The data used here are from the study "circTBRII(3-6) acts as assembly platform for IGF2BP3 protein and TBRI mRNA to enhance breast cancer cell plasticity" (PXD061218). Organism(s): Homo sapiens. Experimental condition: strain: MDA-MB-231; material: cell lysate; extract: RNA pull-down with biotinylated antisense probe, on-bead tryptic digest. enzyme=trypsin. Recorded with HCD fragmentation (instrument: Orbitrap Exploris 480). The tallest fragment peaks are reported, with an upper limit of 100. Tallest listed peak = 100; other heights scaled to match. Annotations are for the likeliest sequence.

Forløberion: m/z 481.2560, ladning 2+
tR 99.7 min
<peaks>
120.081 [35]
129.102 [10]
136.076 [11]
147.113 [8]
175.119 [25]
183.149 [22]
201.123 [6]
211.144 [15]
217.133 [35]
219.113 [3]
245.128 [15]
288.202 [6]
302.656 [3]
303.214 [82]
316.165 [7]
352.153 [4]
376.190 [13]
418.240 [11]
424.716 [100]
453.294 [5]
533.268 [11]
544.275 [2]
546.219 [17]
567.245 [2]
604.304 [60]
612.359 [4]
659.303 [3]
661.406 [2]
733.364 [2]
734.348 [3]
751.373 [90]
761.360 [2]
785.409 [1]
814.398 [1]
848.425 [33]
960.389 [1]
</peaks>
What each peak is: 424.716 y7^2+; 751.373 y6; 303.214 y2; 604.304 y5; 217.133 internal PF-CO; 120.081 immonium F; 848.425 y7; 175.119 y1; 183.149 a2; 546.219 internal PFADD; 211.144 b2; 245.128 internal PF; 376.190 y6^2+; 418.240 y3; 533.268 y4; 316.165 internal PFA; 302.656 y5^2+; 219.113 internal FA; 734.348 y6-NH3; 659.303 b6; 544.275 b5; 733.364 y6-H2O
Sequence: LPFADDKR - 90%
Modified residues: none | Formula: C43H68N12O13 | Precursor mass error: -5.6 ppm | Matched intensity: 90% | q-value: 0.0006 | Neutral mass: 960.497 Da | Cleavage: one end was not made by the enzyme